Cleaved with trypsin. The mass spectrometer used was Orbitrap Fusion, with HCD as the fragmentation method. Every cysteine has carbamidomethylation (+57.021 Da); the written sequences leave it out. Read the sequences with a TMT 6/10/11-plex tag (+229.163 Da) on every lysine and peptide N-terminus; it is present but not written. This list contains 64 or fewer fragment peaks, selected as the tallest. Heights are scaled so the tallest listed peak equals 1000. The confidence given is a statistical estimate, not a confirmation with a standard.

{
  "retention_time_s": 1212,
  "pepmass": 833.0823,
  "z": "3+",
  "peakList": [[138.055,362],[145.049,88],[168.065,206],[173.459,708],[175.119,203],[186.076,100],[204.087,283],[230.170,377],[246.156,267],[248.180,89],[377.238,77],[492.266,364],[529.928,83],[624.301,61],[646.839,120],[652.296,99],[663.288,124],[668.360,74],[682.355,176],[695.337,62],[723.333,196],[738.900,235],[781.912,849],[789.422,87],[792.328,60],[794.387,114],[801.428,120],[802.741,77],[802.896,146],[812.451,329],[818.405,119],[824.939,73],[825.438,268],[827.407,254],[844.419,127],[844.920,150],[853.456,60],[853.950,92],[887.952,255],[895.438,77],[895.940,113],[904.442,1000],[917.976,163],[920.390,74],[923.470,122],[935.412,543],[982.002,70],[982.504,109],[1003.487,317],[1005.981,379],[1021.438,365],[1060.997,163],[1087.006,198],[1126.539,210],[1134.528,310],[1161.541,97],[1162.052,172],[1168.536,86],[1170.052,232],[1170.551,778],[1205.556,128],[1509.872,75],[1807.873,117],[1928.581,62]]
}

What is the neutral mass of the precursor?
From (m/z − 1.00728) × 3 we get 2496.225 Da.

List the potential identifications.
FDCAPDKAITQEQCEAR
Match probability: 0.99

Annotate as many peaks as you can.
y11(2+) 781.91, b6 935.41, cleaved tag 230.17, y8 1021.44, b2 492.27, y15(2+) 1003.49, y9 1134.53, y2 246.16, y13(2+) 887.95, precursor-17(3+) 827.41, b9(2+) 738.90, b15(2+) 1126.54, y1 175.12, b4 723.33, b8(2+) 682.36, b16(2+) 1162.05, y16(2+) 1061.00, b12(2+) 917.98, y10 1205.56, y5 663.29, y14(2+) 923.47, b7(2+) 646.84, b13(2+)+i 982.50, b3 652.30, b11(2+)+i 853.95, b10(2+) 789.42, b1 377.24, y7 920.39, b13(2+) 982.00, a4 695.34, a3 624.30, b11(2+) 853.46, y6 792.33

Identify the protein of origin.
Lysosomal alpha-glucosidase (GAA, P10253), residues 90 to 106.

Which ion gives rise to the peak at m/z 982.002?
The signal at m/z 982.002 corresponds to b13(2+), namely the first 13 residues (FDCAPDKAITQEQ), charge 2+.

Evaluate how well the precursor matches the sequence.
That is an error of +4.3 ppm, since the calculated m/z is 833.0787.